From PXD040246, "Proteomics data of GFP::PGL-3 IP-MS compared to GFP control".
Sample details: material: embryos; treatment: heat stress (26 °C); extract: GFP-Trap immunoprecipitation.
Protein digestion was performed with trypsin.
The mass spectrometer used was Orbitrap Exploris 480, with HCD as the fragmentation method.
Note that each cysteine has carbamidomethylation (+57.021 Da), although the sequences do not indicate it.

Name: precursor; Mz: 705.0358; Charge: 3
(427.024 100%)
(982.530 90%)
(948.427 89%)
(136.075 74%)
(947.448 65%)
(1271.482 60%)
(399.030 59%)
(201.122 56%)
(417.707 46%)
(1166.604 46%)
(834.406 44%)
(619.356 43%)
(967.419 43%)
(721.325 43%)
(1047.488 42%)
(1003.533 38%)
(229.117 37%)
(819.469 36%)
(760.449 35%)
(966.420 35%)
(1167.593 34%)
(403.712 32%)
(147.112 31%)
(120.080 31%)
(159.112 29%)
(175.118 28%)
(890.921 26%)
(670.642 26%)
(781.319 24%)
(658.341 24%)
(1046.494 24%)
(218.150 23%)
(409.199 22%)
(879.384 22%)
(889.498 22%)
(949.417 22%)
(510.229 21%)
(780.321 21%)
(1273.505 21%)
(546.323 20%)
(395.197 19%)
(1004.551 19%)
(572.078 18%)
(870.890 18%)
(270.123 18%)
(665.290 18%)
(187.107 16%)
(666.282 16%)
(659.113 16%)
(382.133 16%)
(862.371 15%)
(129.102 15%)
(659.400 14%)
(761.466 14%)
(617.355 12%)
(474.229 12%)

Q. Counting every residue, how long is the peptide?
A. 18 residues long.

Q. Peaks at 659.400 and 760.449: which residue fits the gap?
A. gap=101.049; residue=threonine (T); residue mass=101.048

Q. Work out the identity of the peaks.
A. 129.102 (y1-H2O), 136.075 (immonium Y), 147.112 (y1), 201.122 (y2-NH3), 218.150 (y2), 382.133 (int(HED)), 395.197 (b3), 409.199 (b7-NH3^2), 417.707 (b7^2), 510.229 (b4), 546.323 (y5), 659.400 (y6), 721.325 (b6), 760.449 (y7), 834.406 (b7), 889.498 (y8), 1003.533 (y9), 1166.604 (y10)

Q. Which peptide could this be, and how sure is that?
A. KHEDPNLLYNETLQSIAK
Chance of being right: 99%

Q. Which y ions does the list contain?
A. y1, y2, y5, y6, y7, y8, y9 and y10.

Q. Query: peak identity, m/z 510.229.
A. mz=510.229; ion=b4; description=the first 4 residues (KHED), charge 1+

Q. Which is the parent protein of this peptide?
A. NADP-dependent oxidoreductase domain-containing protein (CELE_Y39G8B.2, Q9U2J5), residues 228 to 245.

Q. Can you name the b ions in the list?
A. b3, b4, b6 and b7.